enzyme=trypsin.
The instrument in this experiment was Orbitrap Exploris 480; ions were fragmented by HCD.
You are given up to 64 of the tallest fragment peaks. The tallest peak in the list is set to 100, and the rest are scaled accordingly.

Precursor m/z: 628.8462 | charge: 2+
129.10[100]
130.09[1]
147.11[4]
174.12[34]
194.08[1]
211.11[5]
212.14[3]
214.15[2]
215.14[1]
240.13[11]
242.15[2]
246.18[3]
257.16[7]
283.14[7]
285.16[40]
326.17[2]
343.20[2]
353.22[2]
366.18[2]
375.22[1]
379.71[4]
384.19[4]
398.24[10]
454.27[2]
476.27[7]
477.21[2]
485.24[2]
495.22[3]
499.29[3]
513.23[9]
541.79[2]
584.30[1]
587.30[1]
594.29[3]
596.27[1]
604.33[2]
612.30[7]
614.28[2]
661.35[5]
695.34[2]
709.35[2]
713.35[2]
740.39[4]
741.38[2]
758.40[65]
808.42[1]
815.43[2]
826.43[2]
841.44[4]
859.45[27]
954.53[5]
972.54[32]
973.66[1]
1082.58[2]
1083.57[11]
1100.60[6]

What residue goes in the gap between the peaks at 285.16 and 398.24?
Subtraction gives 113.08, which matches the residue mass of leucine or isoleucine (L/I) (113.08).

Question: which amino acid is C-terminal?
Lysine [K].

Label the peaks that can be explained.
y1 = 147.11, y2 = 246.18, y3 = 375.22, y4 = 476.27, y5 = 604.33, y6 = 661.35, y7 = 758.40, y7²⁺ = 379.71, y8 = 859.45, y9 = 972.54, y10 = 1100.60, b2 = 285.16, b3 = 398.24, b4 = 499.29, y1-NH3 = 130.09, y5-NH3 = 587.30, y7-H2O = 740.39, y7-NH3 = 741.38, y8-H2O = 841.44, y9-H2O = 954.53, y10-H2O = 1082.58, y10-NH3 = 1083.57, y10-H2O²⁺ = 541.79, a1 = 129.10, a2 = 257.16, QL-CO internal = 214.15, LT internal = 215.14, QL internal = 242.15, PGQ internal = 283.14, QLT internal = 343.20, TPGQ internal = 384.19, PGQTE internal = 513.23, PGQTEV internal = 612.30

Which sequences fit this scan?
- (cam)-VQLTPGQTEVK [90%]

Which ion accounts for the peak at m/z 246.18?
The ion y2 gives the peak at m/z 246.18; it corresponds to the last 2 residues (VK), charge 1+.

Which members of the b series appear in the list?
b2, b3 and b4.